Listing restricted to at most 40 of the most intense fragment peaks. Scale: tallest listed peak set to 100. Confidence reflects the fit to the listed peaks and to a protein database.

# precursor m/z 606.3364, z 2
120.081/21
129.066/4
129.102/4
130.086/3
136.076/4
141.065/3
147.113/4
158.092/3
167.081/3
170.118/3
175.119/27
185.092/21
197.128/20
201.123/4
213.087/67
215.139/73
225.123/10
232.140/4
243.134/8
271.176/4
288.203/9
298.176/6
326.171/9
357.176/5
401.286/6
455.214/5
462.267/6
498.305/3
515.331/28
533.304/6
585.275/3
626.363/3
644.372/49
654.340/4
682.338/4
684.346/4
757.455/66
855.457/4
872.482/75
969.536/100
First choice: ELPDIENLLR (confidence 99%)
Molecular formula: C53H90N14O18 | Calculated mass: 1210.6558 Da | Precursor error: +2.1 ppm | Backbone bonds with an ion: 8 of 9 | Order taken from the database: E1-L2
Interpreted peaks: y(8) 969.536, y(7) 872.482, a(2) 215.139, internal PD 213.087, y(6) 757.455, y(5) 644.372, y(4) 515.331, y(1) 175.119, internal PD-CO 185.092, b(2)-H2O 225.123, internal LPD 326.171, y(2) 288.203, b(2) 243.134, y(9)-NH3 2+ 533.304, y(3) 401.286, b(4) 455.214, internal IEN 357.176, y(7)-NH3 855.457, y(2)-NH3 271.176, internal PDIENL 682.338, y(5)-H2O 626.363, y(1)-NH3 158.092, y(4)-NH3 498.305

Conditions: Species listed for the study: Spodoptera frugiperda and Trichoplusia ni. Sample conditions: strain: Sf21; material: cells; extract: tryptic peptides, high pH reversed-phase prefractionated; method: MaxQuant Andromeda peak list, HCD FTMS. Cleaved with trypsin. The software merged each recognised isotope cluster into one peak at charge 1.